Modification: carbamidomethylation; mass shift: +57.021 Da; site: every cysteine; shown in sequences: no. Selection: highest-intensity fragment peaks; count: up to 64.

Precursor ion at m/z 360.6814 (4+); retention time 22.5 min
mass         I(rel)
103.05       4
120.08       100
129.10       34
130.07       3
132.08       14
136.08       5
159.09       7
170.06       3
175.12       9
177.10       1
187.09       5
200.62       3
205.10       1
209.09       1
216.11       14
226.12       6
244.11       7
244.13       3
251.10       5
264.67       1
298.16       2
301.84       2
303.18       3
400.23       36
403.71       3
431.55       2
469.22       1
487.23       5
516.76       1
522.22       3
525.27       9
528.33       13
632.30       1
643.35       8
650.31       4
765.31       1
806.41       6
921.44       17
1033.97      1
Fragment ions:
m/z 120.08: F immonium
m/z 136.08: Y immonium
m/z 159.09: W immonium
m/z 175.12: y_1
m/z 177.10: a_2
m/z 187.09: b_2-H2O
m/z 200.62: y_3 2+
m/z 205.10: b_2
m/z 216.11: int(GW-CO)
m/z 226.12: int(PQ)
m/z 244.11: int(GW)
m/z 244.13: int(KD)
m/z 264.67: y_4 2+
m/z 303.18: y_2
m/z 400.23: y_3
m/z 403.71: y_6 2+
m/z 431.55: y_10 3+
m/z 487.23: int(GWKD)
m/z 516.76: y_8-NH3 2+
m/z 522.22: int(KDYD)
m/z 525.27: y_8 2+
m/z 528.33: y_4
m/z 643.35: y_5
m/z 806.41: y_6
m/z 921.44: y_7
Match: FGWKDYDKPQR
Confidence in the match: 0.99
Formula: C67H94N18O18 | Monoisotopic mass: 1438.6993 Da | Intensity explained: 78% | Bond coverage: 10 of 10 | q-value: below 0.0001 | Protein: Eukaryotic translation initiation factor 3 subunit D (SMACR_00329, A0A8S9A703) | Observed mass: 1438.696 Da | Residues the ladder does not order: none

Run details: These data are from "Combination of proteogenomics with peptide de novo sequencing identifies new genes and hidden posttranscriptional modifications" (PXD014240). The sample was sourced from Sordaria macrospora. The protease used was trypsin.